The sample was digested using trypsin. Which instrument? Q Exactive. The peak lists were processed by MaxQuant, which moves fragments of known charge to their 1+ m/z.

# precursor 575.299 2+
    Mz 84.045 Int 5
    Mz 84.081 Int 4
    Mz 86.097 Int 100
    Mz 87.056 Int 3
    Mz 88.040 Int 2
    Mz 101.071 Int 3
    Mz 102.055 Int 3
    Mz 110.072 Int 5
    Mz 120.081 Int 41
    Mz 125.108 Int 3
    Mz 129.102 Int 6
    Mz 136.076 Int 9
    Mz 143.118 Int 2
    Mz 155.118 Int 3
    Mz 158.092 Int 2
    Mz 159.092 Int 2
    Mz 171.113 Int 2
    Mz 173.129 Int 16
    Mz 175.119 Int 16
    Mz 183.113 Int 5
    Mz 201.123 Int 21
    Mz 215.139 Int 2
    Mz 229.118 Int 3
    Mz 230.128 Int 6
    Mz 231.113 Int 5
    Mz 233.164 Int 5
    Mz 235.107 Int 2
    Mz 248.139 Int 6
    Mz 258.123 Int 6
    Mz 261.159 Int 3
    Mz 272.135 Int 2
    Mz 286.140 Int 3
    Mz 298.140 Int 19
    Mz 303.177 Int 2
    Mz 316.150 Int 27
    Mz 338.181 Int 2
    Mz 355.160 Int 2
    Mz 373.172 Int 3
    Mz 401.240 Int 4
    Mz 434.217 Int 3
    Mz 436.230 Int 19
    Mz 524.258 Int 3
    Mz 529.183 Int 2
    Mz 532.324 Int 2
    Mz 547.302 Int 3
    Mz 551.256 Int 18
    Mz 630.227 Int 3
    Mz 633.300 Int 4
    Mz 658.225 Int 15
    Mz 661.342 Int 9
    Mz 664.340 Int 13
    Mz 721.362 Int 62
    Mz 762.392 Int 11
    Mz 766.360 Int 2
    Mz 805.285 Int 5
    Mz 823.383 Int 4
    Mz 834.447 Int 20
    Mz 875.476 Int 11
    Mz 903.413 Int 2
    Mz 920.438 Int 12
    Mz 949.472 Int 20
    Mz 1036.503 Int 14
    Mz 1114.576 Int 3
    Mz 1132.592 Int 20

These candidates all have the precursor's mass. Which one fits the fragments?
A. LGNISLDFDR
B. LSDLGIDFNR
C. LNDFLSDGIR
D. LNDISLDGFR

(B)

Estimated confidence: 0.99
Identified fragments:
  175.119 y1+
  436.230 y3+
  551.256 y4+
  664.340 y5+
  721.362 y6+
  834.447 y7+
  949.472 y8+
  1036.503 y9+
  201.123 b2+
  316.150 b3+
  158.092 y1-NH3+
  272.135 y2-NH3+
  183.113 b2-H2O+
  298.140 b3-H2O+
  173.129 a2+
  143.118 internal LG-CO
  171.113 internal LG
  229.118 internal DL
  286.140 internal DLG
  373.172 internal SDLG
  86.097 Imm-L/I
  87.056 Imm-N
  88.040 Imm-D
  120.081 Imm-F